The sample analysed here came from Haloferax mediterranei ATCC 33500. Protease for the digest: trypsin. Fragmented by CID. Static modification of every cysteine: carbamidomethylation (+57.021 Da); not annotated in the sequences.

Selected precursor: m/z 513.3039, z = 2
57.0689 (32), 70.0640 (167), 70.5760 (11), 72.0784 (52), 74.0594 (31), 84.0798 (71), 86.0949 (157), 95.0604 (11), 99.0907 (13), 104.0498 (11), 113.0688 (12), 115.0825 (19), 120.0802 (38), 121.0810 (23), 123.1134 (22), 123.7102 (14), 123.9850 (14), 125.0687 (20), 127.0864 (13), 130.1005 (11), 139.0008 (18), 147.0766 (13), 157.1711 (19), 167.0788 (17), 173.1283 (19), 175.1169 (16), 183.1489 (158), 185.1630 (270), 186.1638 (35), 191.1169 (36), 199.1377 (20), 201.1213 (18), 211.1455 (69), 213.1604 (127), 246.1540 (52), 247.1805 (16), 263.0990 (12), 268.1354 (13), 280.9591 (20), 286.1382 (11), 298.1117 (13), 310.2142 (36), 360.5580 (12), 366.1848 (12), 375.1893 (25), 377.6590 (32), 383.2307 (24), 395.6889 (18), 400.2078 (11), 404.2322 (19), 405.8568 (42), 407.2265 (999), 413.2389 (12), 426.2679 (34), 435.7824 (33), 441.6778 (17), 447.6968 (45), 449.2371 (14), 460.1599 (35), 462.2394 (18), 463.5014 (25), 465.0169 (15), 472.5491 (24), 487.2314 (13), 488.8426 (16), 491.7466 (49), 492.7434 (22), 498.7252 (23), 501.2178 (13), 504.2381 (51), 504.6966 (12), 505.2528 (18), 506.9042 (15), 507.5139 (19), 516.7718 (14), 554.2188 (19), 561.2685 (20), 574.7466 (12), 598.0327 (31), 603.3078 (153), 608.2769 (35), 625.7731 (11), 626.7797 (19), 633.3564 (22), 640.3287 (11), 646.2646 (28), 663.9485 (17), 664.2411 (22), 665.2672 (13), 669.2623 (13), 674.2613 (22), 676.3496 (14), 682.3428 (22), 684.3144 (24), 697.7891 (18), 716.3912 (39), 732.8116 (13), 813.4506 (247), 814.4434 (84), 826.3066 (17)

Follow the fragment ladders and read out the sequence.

At charge 2+, a precursor m/z of 513.3039 gives a neutral mass of 1024.593 Da.

y series, C-terminal residue first, counted from water plus a proton (19.018):
y1 175.1169: +156.0991 = R
y2 246.1540: +71.0371 = A
y4 504.2381: +258.0841 = possibly E + E
y5 603.3078: +99.0697 = V
y6 716.3912: +113.0834 = L/I
y7 813.4506: +97.0594 = P
Gap from the last y ion to MH+: 212.15 = maybe L/I + V; order not shown

b series, reading in from the N-terminus, initial value a proton (1.007):
b2 213.1604: +212.1531 = maybe L/I + V; order not shown
b3 310.2142: +97.0538 = P

That gives <gap 212.1531>PLV<gap 258.0841>AR; these steps do not settle the rest. Any L could be I.

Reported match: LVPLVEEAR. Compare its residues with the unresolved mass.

Gap 212.1531 -> LV (212.152)
Gap 258.0841 -> EE (258.085)
Peptide mass: 1024.592 Da (calculated).

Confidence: very high
Marked peaks: 175.1169 [y1]; 246.1540 [y2]; 504.2381 [y4]; 603.3078 [y5]; 716.3912 [y6]; 813.4506 [y7]; 407.2265 [y7^2]; 213.1604 [b2]; 310.2142 [b3]; 185.1630 [a2]; 183.1489 [int(PL-CO)]; 211.1455 [int(PL)]; 70.0640 [P immonium]; 72.0784 [V immonium]; 86.0949 [L/I immonium]